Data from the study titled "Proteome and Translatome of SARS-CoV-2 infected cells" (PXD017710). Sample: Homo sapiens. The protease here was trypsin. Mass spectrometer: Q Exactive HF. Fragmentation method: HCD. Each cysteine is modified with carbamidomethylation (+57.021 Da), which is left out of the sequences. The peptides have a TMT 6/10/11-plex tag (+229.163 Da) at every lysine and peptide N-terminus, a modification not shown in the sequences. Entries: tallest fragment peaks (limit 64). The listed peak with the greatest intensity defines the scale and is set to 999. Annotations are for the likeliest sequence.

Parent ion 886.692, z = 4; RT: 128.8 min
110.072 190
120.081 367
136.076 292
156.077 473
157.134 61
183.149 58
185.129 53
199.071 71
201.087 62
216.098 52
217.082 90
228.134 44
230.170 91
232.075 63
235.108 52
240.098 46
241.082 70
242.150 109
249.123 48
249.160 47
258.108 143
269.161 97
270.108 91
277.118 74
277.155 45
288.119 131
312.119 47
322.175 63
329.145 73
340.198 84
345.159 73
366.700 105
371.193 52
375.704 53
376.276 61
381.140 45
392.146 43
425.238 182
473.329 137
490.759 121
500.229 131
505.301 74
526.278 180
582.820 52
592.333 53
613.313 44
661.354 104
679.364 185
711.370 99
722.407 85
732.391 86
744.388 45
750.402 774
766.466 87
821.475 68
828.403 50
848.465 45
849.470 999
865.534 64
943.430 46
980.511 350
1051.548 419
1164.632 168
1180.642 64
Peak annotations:
110.072	imm(H)
120.081	imm(F)
136.076	imm(Y)
156.077	y1
157.134	int(AL-CO)
185.129	int(AL)
199.071	int(SE-H2O)
201.087	int(EA)
216.098	int(QS)
217.082	int(SE)
228.134	int(NL)
230.170	intact tag
232.075	int(CA)
235.108	int(AY)
240.098	int(QE-H2O)
242.150	int(LQ)
249.123	int(FE-CO)
249.160	int(YL-CO)
258.108	int(QE)
269.161	y2
270.108	int(EAS-H2O)
277.118	int(FE)
277.155	int(YL)
288.119	int(EAS)
329.145	int(QEA)
340.198	y3
345.159	int(LCA)
371.193	int(LQE)
392.146	int(FED)
500.229	y4
505.301	b2
592.333	b3
613.313	y5
661.354	b4-H2O
679.364	b4
722.407	a5
732.391	b5-H2O
750.402	b5
821.475	a6
828.403	y7
849.470	b6
943.430	y8
980.511	b7
1051.548	b8
1164.632	b9
Likeliest peptide: FQSSAVMALQEASEAYLVGLFEDTNLCAIH
Certainty: 99%
Also possible: -
Molecular formula: C154[13C]4H244N37[15N]O50S2
Calculated mass: 3542.7264 Da
Backbone bonds with an ion: 15 of 29
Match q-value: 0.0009
From protein: Histone H3.2 (H3C15, Q71DI3)
Protein positions: 85-114
Observed mass: 3542.739 Da
Stretches of unproven order: F1-Q2, Q10-E22, T24-N25